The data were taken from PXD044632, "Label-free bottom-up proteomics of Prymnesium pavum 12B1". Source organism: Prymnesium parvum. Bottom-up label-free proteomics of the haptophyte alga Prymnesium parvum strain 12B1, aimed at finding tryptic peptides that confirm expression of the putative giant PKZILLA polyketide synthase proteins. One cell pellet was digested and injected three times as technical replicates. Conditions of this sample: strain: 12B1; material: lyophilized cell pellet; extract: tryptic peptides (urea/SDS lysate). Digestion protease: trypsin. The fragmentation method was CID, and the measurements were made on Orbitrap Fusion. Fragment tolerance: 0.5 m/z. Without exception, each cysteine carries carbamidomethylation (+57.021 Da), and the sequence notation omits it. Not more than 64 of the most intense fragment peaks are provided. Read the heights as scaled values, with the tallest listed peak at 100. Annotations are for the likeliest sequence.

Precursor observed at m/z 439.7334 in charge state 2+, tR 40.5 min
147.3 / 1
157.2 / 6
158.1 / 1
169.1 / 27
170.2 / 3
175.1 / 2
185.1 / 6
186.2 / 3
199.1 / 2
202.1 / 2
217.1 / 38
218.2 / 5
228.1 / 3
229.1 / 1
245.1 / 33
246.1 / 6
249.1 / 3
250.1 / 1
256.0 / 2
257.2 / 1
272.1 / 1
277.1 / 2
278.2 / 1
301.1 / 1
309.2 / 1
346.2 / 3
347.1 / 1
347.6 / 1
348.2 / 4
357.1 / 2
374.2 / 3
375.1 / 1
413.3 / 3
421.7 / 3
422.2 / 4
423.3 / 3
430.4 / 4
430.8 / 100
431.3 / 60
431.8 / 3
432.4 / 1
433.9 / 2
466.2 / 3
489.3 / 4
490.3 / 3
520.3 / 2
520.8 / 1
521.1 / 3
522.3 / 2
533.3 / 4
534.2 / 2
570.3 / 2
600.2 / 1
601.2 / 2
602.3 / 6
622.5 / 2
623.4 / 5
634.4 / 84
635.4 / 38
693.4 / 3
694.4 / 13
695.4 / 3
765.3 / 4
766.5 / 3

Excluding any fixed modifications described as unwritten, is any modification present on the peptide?
None to report.

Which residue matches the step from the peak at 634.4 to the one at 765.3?
A gap of 130.9 fits methionine (M), residue mass 131.0.

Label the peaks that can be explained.
217.1 → a2
245.1 → b2
346.2 → b3
430.8 → p-H2O(2+)
533.3 → y5
534.2 → y5 isotope
634.4 → y6
635.4 → y6 isotope
765.3 → y7

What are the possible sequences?
LMTTDGLK (90%)

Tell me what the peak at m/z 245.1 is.
m/z 245.1 is b2: the first 2 residues (LM), charge 1+.